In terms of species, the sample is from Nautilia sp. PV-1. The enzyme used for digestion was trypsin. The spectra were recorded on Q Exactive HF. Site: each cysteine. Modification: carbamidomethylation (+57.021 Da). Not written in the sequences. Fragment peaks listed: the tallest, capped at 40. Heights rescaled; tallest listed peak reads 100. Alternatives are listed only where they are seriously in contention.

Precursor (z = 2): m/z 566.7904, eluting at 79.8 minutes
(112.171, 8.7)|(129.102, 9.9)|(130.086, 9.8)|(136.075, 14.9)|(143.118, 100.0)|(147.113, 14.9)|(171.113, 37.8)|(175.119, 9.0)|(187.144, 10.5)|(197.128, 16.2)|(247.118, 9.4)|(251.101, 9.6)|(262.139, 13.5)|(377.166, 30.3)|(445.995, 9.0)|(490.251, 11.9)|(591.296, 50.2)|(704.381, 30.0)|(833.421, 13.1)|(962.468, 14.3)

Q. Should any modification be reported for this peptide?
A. The answer is no.

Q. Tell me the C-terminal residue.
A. That is lysine (K).

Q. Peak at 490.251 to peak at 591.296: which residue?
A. The spacing comes out at 101.045. That corresponds to threonine (T), residue mass 101.048.

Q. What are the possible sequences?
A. GLEEITIDDK (firm)

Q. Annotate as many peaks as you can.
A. 129.102 y1-H2O | 130.086 y1-NH3 | 143.118 a2 | 147.113 y1 | 171.113 b2 | 262.139 y2 | 377.166 y3 | 490.251 y4 | 591.296 y5 | 704.381 y6 | 833.421 y7 | 962.468 y8